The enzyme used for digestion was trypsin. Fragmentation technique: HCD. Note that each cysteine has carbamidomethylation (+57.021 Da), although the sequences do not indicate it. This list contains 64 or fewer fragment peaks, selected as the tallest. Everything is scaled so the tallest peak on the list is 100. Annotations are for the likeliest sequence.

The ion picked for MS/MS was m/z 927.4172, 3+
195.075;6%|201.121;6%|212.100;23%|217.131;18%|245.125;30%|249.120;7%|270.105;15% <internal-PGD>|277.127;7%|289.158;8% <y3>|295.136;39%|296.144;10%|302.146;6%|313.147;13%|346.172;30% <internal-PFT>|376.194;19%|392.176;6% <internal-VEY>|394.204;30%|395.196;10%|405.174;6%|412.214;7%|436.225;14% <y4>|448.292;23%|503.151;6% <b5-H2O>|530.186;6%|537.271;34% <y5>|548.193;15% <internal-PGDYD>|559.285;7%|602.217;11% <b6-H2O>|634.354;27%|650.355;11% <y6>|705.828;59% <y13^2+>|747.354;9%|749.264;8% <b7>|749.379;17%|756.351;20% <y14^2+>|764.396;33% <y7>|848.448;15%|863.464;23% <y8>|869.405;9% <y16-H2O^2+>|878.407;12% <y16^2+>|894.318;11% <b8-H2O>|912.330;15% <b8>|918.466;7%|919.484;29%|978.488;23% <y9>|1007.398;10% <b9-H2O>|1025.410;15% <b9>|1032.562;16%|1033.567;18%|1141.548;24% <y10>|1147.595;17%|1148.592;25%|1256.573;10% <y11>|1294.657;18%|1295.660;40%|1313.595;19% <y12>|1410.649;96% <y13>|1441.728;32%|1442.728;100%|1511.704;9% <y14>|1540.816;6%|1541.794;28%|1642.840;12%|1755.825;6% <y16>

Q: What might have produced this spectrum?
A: DGSCTVEYIPFTPGDYDVNITFGGR [99%]

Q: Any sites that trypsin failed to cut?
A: There are none.